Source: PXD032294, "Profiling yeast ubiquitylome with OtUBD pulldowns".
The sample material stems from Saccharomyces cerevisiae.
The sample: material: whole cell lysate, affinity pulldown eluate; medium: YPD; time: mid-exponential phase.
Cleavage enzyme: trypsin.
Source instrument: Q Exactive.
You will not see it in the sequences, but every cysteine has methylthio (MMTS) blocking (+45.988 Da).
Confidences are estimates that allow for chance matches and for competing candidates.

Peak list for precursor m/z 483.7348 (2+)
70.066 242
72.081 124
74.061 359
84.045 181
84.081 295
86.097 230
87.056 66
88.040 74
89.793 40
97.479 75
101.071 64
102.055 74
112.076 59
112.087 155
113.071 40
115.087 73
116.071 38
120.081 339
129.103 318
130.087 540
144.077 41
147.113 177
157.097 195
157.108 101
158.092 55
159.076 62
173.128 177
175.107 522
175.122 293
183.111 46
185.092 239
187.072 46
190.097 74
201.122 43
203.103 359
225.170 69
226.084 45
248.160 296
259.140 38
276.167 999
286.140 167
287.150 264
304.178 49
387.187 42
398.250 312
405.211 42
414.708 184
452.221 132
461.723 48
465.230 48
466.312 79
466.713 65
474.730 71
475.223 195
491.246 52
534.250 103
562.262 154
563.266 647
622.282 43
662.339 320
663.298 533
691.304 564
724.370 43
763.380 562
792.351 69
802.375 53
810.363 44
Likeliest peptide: FREEETR
Reliability: near certain, 99%
Other possibilities: none found
PTMs: none | Formula: C40H63N13O15 | Mass error: -1.7 ppm | Bond coverage: 5 of 6 | Protein's organism: Saccharomyces cerevisiae | Precursor neutral mass: 965.455 Da | Order taken from the database: F1-R2
Peak labels:
- y1, 175.122
- y2, 276.167
- y3, 405.211
- y4, 534.250
- y5, 663.298
- b2, 304.178
- b4, 562.262
- b5, 691.304
- b6, 792.351
- y1-H2O, 157.108
- y1-NH3, 158.092
- y2-NH3, 259.140
- y6-NH3, 802.375
- b2-NH3, 287.150
- precursor-H2O^2, 474.730
- precursor-NH3^2, 475.223
- imm(T), 74.061
- imm(E-H2O), 84.045
- imm(E), 102.055
- imm(R-NH3), 112.087
- imm(F), 120.081